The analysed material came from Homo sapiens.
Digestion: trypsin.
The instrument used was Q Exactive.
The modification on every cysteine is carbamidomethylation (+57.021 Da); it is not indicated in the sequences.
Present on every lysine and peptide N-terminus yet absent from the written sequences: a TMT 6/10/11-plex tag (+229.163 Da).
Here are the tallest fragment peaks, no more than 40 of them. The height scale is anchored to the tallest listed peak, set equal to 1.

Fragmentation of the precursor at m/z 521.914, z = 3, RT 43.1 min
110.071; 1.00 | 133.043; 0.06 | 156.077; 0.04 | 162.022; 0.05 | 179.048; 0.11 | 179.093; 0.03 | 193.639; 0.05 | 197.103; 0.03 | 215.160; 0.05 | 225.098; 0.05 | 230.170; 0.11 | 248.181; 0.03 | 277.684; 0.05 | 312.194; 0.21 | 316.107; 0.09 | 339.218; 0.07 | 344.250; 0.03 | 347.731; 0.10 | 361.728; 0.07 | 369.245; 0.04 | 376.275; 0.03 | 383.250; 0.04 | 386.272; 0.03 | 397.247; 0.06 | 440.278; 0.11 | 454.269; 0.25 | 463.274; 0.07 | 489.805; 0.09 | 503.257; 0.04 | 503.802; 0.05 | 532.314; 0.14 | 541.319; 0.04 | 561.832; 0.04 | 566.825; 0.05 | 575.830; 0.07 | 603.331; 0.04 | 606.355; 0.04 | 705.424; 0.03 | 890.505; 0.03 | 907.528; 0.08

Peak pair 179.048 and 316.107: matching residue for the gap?
Here the gap is 137.059, a match for histidine (H) with its residue mass of 137.059.

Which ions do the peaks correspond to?
179.048 y1; 316.107 y2; 386.272 b1; 193.639 b1^2; 277.684 b3^2; 503.257 b7^2; 440.278 b2-NH3; 312.194 b4-H3PO4^2; 361.728 b5-H3PO4^2; 397.247 b6-H3PO4^2; 907.528 b7-H3PO4; 454.269 b7-H3PO4^2; 503.802 b8-H3PO4^2; 532.314 b9-H3PO4^2; 575.830 b10-H3PO4^2; 197.103 internal-SH-CO; 225.098 internal-SH; 110.071 Imm-H; 133.043 Imm-C(cam); 230.170 tag ion

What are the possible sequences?
RAPS[Phospho]VANVGSHC, probability 99%

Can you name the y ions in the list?
y1 and y2.

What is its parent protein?
Filamin-A (FLNA, P21333), residues 2149 to 2160.

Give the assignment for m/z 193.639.
The peak at m/z 193.639 comes from b1^2, that is, the first residue (R), charge 2+.